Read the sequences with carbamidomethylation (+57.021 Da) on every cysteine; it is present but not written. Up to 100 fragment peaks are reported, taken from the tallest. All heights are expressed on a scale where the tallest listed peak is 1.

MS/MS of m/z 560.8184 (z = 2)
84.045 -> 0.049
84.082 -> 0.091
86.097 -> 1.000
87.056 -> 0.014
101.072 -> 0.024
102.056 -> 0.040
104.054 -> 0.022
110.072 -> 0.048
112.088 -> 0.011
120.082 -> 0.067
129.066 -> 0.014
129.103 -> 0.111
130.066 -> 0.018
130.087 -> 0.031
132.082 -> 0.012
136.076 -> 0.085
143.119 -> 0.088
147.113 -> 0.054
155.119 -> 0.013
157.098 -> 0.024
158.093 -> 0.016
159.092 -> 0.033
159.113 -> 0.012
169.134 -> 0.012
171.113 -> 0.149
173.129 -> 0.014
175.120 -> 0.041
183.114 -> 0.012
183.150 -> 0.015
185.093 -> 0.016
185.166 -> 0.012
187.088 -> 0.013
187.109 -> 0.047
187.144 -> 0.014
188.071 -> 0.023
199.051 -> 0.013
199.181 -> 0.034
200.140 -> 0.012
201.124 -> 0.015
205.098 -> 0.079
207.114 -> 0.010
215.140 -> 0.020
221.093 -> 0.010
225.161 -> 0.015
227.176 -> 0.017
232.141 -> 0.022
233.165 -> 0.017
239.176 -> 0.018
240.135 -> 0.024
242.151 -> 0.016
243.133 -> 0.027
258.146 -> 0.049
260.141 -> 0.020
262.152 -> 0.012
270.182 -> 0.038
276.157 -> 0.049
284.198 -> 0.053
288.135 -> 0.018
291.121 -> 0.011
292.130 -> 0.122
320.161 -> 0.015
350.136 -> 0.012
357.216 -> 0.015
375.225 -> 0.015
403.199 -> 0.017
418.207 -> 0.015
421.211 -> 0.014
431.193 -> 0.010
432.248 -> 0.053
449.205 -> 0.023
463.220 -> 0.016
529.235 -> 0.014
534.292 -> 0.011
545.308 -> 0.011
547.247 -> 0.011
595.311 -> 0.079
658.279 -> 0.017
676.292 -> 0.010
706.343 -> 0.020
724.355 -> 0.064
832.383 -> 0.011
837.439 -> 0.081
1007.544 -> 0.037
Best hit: LGILEYGVEK
Estimated confidence: 99%
Chemical formula: C52H85N11O16
Theoretical neutral mass: 1119.6176 Da
Bond coverage: 9 of 9
Precursor neutral mass: 1119.622 Da
Peak annotations: [(84.05, "immonium E-18"), (84.08, "immonium K-17"), (86.10, "immonium L/I"), (102.06, "immonium E"), (129.10, "y1-18"), (130.09, "y1-17"), (136.08, "immonium Y"), (143.12, "a2"), (147.11, "y1"), (157.10, "internal GV"), (171.11, "b2"), (199.18, "internal IL-28"), (215.14, "internal LE-28"), (221.09, "internal YG"), (227.18, "internal IL"), (243.13, "internal LE"), (258.15, "y2-18"), (276.16, "y2"), (284.20, "b3"), (320.16, "internal YGV"), (350.14, "internal EYG"), (357.22, "y3-18"), (375.23, "y3"), (432.25, "y4"), (449.21, "internal EYGV"), (463.22, "internal LEYG"), (595.31, "y5"), (706.34, "y6-18"), (724.36, "y6"), (837.44, "y7"), (1007.54, "y9")]

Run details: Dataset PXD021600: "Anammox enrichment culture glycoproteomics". The study covers Candidatus Kuenenia stuttgartensis and Candidatus Brocadia sapporoensis. The study characterises the surface-layer protein glycosylation of anammox bacteria, mainly Ca. Kuenenia stuttgartiensis, using a new untargeted glycoproteomics approach that bins glycan masses from high-resolution shotgun proteomics data. Enrichment culture biomass and a gel-isolated putative surface-layer protein of Ca. Brocadia sapporoensis were analysed. Sample details: material: enrichment culture biomass. Proteolytic enzyme: trypsin. Instrument and fragmentation method: Q Exactive, HCD.